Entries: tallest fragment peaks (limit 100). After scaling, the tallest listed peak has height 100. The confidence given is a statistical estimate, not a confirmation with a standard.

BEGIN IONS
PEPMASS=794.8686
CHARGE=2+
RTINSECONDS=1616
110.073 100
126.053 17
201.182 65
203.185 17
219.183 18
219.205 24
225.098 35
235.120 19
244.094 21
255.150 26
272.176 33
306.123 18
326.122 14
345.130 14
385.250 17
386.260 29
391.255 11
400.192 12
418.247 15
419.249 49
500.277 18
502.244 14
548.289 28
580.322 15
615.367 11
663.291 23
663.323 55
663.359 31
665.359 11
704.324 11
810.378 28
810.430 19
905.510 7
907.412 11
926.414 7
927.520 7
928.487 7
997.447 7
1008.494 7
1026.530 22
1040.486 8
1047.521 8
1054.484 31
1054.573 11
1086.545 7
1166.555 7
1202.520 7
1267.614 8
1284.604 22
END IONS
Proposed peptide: (+304.21)-NEDFPFHSEY - 95%
PTMs: an iTRAQ 8-plex tag on the N-terminus
Formula: C66[13C]7H97N16[15N]O23
Theoretical neutral mass: 1587.7148 Da
Mass error: +4.9 ppm
Explained intensity: 32%
Backbone bonds with an ion: 6 of 9
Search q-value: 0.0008
Order not shown by the fragments: P5-F6, H7-E9
Peaks accounted for:
* 110.073 = immonium H
* 391.255 = a1
* 419.249 = b1
* 548.289 = b2
* 663.323 = b3
* 704.324 = b9(2+)
* 810.378 = b4
* 926.414 = y7
* 1054.484 = b6

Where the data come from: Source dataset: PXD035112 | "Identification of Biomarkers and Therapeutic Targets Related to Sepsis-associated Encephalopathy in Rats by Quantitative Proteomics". Sample from Rattus norvegicus. The study looks for brain proteins altered in sepsis-associated encephalopathy in a rat model. Rats got cecal ligation and puncture (CLP) or sham surgery, whole brains were taken 24 h later, and pooled brain lysates from both groups were compared by isobaric-labelled quantitative proteomics. The sample: strain: Sprague-Dawley; material: whole brain tissue; time: 24 h after surgery; mixed groups: cecal ligation and puncture sepsis and sham surgery. The digesting enzyme was trypsin. Spectrometer: TripleTOF 5600.